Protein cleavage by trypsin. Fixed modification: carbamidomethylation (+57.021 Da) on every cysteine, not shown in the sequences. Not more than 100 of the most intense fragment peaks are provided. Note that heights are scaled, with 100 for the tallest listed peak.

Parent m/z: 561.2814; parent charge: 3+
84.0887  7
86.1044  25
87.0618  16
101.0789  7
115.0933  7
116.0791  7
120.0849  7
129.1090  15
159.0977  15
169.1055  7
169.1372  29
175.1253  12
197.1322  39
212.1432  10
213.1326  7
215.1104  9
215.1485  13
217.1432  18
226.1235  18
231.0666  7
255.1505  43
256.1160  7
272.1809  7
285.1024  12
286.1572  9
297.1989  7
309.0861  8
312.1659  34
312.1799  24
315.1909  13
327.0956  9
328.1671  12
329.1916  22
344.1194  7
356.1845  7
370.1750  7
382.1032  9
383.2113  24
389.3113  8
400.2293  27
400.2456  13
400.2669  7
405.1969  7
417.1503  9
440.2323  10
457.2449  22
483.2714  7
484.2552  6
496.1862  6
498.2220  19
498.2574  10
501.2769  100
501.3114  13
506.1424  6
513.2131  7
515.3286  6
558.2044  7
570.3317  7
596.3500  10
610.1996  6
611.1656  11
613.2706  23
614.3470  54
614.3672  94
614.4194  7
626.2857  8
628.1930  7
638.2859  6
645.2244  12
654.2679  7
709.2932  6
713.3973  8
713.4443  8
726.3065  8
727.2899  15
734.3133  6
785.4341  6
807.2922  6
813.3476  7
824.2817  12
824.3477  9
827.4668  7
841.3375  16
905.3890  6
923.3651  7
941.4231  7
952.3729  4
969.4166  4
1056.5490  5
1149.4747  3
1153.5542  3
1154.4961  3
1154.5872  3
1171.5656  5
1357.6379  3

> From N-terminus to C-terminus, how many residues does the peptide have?
Its length is 16 residues.

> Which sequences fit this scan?
#1 GAPVWDDNNVITAGPR (confident, 99%)

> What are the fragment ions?
m/z 501.2769: y5+
m/z 614.3672: y6+
m/z 255.1505: y2-NH3+
m/z 312.1659: y3-NH3+
m/z 400.2293: y4+
m/z 383.2113: y4-NH3+
m/z 613.2706: internal-PVWDD
m/z 329.1916: y3+
m/z 226.1235: b3+
m/z 175.1253: y1+
m/z 328.1671: internal-NNV
m/z 596.3500: y6-H2O+
m/z 713.4443: y7+
m/z 626.2857: b6+
m/z 272.1809: y2+
m/z 941.4231: a9+
m/z 344.1194: internal-DNN
m/z 483.2714: y5-H2O+
m/z 827.4668: y8+
m/z 484.2552: y5-NH3+
m/z 1056.5490: y10+
m/z 1171.5656: y11+
m/z 952.3729: b9-NH3+
m/z 969.4166: b9+
m/z 1357.6379: y12+
m/z 1153.5542: y11-H2O+
m/z 1154.5872: y11-NH3+

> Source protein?
Catalase (katA, P77872, Helicobacter pylori), residues 13 to 28.